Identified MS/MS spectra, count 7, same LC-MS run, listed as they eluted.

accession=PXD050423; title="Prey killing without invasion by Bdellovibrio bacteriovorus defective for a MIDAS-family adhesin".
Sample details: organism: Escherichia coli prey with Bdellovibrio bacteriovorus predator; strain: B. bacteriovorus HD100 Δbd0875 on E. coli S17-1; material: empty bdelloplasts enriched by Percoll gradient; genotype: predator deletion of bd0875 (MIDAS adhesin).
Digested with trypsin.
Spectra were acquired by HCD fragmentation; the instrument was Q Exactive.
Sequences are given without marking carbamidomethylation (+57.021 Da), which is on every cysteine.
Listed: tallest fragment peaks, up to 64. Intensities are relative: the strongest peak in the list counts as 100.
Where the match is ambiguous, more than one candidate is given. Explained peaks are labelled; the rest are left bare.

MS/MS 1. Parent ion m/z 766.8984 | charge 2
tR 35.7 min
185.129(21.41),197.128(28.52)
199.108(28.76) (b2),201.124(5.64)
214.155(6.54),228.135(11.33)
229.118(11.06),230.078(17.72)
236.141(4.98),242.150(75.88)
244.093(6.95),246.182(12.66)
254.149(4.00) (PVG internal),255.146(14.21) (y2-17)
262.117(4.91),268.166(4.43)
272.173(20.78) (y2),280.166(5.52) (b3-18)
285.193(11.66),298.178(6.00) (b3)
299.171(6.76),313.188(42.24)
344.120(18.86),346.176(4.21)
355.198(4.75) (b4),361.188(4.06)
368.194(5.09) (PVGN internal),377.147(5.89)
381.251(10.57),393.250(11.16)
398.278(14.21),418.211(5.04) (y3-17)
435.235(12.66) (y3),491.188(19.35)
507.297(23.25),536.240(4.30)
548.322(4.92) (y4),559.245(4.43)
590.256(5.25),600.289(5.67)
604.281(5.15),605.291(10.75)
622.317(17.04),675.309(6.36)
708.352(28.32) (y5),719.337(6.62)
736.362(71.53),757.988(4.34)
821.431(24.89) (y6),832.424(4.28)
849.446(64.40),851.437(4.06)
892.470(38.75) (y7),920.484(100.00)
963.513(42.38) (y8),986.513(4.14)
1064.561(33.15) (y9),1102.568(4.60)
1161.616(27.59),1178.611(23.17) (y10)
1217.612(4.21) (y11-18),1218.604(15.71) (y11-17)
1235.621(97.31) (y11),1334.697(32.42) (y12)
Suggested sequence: TPVGNTAAICIYPR (0.99)
Theoretical neutral mass: 1531.7817 Da
Bond coverage: 11 of 13
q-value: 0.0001
Residues whose order the peaks leave open: T1-P2, P13-R14

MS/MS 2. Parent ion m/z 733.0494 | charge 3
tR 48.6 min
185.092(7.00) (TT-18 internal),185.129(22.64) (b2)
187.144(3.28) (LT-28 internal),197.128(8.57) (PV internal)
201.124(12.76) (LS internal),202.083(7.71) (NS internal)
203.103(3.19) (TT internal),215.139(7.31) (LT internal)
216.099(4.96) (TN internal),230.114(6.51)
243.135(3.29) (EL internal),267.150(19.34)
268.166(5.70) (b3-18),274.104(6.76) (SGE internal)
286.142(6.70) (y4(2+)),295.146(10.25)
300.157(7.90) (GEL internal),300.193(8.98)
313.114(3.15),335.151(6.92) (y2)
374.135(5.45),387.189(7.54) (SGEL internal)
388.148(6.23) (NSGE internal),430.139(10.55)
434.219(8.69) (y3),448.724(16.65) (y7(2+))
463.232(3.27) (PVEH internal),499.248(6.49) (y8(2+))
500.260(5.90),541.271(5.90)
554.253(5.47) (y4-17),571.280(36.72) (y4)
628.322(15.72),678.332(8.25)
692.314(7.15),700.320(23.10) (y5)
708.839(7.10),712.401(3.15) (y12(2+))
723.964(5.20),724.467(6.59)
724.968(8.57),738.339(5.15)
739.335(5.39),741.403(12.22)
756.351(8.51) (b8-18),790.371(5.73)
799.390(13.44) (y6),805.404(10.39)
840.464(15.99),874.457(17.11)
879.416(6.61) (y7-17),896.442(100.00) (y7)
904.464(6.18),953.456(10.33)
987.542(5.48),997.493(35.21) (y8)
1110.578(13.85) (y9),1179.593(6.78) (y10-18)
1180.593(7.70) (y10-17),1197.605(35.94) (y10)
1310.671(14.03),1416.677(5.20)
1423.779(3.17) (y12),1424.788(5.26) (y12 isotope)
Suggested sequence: IATTNSGELLSLTPVEHVCR (0.99)
Theoretical neutral mass: 2196.1209 Da
Bond coverage: 11 of 19
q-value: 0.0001
Residues whose order the peaks leave open: I1-A2, T3-E8, C19-R20

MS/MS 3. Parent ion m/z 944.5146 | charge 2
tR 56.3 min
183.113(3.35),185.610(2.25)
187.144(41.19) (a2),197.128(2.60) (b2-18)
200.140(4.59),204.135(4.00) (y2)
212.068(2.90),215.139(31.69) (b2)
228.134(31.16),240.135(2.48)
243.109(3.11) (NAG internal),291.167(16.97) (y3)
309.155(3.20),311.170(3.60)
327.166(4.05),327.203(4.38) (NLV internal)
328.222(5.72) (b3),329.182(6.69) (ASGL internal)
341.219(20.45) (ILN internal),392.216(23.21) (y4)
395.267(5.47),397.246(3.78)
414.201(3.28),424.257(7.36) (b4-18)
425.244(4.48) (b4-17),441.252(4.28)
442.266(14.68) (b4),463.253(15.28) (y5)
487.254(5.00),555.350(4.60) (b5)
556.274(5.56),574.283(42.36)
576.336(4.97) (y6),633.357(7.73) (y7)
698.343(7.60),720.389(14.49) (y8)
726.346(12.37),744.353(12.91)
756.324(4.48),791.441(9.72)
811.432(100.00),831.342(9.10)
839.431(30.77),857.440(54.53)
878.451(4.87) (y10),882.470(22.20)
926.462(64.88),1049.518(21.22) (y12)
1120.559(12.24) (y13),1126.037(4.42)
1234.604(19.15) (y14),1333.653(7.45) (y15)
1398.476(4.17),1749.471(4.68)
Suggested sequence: TILNLVNAGNSASGLATSGK (0.99)
Theoretical neutral mass: 1887.0062 Da
Bond coverage: 15 of 19
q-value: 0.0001
Residues whose order the peaks leave open: T1-I2, G9-N10, S11-A12, G19-K20

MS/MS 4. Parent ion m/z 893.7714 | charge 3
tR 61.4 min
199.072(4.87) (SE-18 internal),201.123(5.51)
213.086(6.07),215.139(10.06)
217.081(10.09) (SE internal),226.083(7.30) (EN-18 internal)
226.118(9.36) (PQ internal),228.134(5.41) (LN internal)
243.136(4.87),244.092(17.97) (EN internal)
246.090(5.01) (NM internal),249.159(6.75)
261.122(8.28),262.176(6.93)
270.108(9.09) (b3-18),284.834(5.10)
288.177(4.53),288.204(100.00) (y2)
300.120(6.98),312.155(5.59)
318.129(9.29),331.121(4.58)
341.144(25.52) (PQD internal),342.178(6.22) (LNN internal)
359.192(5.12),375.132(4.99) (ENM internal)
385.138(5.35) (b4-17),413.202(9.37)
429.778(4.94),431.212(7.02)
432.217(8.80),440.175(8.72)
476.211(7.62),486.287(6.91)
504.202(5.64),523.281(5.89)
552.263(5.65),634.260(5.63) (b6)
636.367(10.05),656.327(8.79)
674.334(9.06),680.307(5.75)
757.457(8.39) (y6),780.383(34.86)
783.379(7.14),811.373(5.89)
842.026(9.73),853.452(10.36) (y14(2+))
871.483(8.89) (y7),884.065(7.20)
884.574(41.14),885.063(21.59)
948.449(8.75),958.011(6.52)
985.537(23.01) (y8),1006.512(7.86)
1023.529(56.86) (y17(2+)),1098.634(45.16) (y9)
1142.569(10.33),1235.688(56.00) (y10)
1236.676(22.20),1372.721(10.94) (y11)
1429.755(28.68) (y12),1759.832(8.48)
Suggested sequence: ASENMTPQDYIGHHLNNLQLDLR (0.90)
Theoretical neutral mass: 2678.2871 Da
Bond coverage: 10 of 22
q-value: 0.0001
Residues whose order the peaks leave open: A1-T6, P7-D9, Y10-I11, L18-D21, L22-R23

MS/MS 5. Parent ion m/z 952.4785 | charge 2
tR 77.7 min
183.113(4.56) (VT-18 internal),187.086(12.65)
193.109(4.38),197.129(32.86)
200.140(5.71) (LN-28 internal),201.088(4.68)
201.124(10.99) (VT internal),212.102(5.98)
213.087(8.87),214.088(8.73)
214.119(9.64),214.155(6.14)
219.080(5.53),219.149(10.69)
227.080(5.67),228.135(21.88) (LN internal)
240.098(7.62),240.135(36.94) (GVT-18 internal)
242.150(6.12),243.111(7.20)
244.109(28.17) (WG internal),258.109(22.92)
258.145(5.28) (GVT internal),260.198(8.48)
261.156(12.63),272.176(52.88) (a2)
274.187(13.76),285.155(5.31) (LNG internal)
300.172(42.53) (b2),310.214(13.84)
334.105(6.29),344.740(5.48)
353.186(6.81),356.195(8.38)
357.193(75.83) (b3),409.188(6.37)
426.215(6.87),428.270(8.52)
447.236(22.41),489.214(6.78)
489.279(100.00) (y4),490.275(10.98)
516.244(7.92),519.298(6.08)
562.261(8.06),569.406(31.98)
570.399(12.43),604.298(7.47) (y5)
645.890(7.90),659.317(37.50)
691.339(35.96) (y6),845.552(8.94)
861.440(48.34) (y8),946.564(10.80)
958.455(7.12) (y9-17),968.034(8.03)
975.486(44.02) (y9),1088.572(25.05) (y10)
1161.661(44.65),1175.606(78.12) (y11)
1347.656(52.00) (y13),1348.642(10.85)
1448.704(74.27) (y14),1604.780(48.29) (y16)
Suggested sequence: IWGVTGDSLNGLSDSLNR (0.99)
Theoretical neutral mass: 1902.9436 Da
Bond coverage: 11 of 17
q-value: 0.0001
Residues whose order the peaks leave open: I1-W2, G6-D7, G11-L12, S15-R18

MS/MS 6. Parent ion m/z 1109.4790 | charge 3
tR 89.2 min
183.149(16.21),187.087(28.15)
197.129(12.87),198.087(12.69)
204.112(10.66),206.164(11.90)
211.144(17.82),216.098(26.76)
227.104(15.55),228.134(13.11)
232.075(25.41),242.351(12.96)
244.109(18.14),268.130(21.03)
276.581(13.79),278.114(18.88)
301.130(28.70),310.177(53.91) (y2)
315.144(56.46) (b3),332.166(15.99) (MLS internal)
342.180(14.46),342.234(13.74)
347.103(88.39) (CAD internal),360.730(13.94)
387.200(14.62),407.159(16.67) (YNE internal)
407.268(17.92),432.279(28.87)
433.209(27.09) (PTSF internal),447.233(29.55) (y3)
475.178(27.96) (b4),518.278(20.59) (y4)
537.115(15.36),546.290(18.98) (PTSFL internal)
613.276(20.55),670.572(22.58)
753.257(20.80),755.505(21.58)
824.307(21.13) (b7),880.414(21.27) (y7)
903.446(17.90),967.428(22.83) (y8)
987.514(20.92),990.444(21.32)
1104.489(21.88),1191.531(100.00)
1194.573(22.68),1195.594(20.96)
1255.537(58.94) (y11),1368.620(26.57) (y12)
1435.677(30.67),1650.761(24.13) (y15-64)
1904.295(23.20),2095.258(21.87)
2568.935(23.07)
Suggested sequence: AGWCADYNEPTSFLNTMLSNSSM[Oxidation]NTAHYK (0.90)
Theoretical neutral mass: 3325.4114 Da
Bond coverage: 10 of 28
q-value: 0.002
Residues whose order the peaks leave open: A1-W3, A5-Y7, N8-M17, S19-S21, M23-T25, Y28-K29

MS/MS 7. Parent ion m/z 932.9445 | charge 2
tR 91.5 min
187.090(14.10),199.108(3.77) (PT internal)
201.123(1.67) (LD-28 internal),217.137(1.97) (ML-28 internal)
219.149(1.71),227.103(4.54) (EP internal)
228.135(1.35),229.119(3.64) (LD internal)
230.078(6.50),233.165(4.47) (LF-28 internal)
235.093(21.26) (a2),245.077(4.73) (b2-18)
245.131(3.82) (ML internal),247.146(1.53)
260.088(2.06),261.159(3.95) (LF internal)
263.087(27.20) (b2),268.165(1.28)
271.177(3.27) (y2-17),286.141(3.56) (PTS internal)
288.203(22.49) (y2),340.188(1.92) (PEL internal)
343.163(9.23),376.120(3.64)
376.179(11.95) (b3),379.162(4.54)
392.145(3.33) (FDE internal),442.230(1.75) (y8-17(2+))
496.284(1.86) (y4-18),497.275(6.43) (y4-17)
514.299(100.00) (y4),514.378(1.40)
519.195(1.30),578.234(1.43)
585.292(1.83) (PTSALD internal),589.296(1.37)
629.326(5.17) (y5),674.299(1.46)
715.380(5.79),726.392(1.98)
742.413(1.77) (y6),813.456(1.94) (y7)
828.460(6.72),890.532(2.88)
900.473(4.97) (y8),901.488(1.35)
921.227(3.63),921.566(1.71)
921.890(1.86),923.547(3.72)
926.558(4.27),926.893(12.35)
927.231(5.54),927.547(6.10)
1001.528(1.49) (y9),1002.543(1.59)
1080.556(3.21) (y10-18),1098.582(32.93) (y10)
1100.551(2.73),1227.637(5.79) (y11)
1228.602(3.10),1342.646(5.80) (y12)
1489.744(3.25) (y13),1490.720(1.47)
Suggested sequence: MMLFDEPTSALDPELR (0.99)
Theoretical neutral mass: 1863.8747 Da
Bond coverage: 12 of 15
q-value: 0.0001
Residues whose order the peaks leave open: P13-E14, L15-R16